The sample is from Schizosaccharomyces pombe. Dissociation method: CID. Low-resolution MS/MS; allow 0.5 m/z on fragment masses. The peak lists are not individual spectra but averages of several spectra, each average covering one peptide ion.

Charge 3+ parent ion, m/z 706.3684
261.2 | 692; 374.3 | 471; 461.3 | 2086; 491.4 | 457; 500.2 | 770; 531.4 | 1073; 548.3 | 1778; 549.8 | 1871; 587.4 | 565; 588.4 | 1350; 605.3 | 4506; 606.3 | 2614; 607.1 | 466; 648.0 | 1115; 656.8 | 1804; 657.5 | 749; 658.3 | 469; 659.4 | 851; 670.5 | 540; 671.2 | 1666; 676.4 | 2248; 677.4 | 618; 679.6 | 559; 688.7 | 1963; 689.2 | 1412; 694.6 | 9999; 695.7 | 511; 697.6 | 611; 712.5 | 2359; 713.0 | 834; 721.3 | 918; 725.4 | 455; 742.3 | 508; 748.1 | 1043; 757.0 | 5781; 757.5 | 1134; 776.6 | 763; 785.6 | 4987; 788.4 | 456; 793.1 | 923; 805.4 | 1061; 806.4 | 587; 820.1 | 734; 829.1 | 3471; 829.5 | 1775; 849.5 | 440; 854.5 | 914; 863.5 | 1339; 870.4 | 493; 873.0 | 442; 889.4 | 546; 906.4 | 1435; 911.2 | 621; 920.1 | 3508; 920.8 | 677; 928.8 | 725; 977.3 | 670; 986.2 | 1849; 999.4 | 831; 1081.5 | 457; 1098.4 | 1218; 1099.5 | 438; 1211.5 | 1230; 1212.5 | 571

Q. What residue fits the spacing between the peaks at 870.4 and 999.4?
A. Peak-to-peak difference 129.0; matches glutamate (E), residue mass 129.0.

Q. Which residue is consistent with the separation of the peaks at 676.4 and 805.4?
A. The step is 129.0; glutamate (E) has residue mass 129.0 and matches it.

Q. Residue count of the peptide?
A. Peptide length = 19 residues.

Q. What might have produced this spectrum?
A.
1) QC(cam)LLNLQEVLTEAGSSLNK [99%]

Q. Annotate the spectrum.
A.
- y4, 461.3
- y5, 548.3
- b9^2, 549.8
- y6-H2O, 587.4
- y6, 605.3
- b11-H2O^2, 648.0
- b11^2, 656.8
- y7-NH3, 659.4
- y7, 676.4
- y7 iso1, 677.4
- y13^2, 688.7
- b12-H2O^2, 712.5
- b12^2, 721.3
- b6-NH3, 725.4
- b6, 742.3
- b13-H2O^2, 748.1
- b13^2, 757.0
- b14^2, 785.6
- y8-NH3, 788.4
- y15-H2O^2, 793.1
- y8, 805.4
- y8 iso1, 806.4
- b15^2, 829.1
- y16-H2O^2, 849.5
- b16-H2O^2, 863.5
- b7, 870.4
- y9-NH3, 889.4
- y9, 906.4
- b17-H2O^2, 920.1
- b18^2 or y18-H2O^2, 986.2
- b8, 999.4
- b9-NH3, 1081.5
- b9, 1098.4
- b9 iso1, 1099.5
- b10, 1211.5
- b10 iso1, 1212.5

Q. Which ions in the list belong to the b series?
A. b6, b7, b8, b9, b10, b11, b12, b13, b14 and b15.

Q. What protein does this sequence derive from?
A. Protein mmf1, mitochondrial (mmf1, O43003), residues 87 to 105.

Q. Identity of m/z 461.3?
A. m/z: 461.3 | Ion: y4 | Description: the last 4 residues (SLNK), charge 1+

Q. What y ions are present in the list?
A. y4, y5, y6, y7, y8, y9 and y13.